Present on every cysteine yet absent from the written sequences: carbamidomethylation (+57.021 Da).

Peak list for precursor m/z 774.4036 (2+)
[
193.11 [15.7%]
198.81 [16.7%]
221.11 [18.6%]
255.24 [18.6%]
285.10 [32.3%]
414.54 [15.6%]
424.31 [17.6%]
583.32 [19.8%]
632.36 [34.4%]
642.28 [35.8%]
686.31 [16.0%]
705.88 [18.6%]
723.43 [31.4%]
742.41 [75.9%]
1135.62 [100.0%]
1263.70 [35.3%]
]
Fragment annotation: 723.43 [y7] | 1135.62 [y11] | 1263.70 [y12 +K] | 632.36 [y12^2] | 705.88 [y13^2 +M[+15.9949]] | 285.10 [b2 +HM[+15.9949]] | 221.11 [b2-64] | 742.41 [precursor-64^2]
Best hit: HM[+15.9949]KPSVEPAPPVSR (60%)

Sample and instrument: This one is from Homo sapiens. Conditions of this sample: material: RNA pull-down eluate; treatment: bait: biotinylated sense HILPS RNA. Protein cleavage by trypsin. Mass spectrometer: Q Exactive. Fragmentation method: HCD.